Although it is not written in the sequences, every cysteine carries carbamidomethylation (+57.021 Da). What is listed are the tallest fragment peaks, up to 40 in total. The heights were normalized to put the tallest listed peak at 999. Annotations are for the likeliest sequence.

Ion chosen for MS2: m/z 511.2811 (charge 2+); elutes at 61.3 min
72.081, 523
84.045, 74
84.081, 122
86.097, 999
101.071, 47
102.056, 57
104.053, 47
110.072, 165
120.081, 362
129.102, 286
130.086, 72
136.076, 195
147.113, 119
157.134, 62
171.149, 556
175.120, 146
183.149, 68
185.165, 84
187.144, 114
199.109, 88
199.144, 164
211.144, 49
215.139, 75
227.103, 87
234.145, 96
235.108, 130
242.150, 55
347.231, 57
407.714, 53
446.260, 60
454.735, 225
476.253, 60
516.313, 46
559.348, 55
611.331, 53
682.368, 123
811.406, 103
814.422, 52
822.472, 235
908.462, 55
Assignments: 175.12 (y1); 611.33 (y5); 682.37 (y6); 811.41 (y7); 908.46 (y8); 454.74 (y8²⁺); 211.14 (b2); 183.15 (a2); 84.05 (Imm-E-H2O); 86.10 (Imm-L/I); 102.06 (Imm-E); 120.08 (Imm-F)
First choice: IPEAAFFAR, probability 90%
Molecular formula: C49H72N12O12
Calculated monoisotopic mass: 1020.5393 Da
Error: +8.2 ppm
Matched intensity: 38%
Cleavages seen: 5 of 8
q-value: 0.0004
Measured neutral mass: 1020.548 Da
Order not shown by the fragments: A5-A8

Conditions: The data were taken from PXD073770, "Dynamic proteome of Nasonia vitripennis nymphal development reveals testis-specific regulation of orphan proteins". Source organism: Nasonia vitripennis. Enzyme used for proteolysis: trypsin. Measured on Q Exactive HF.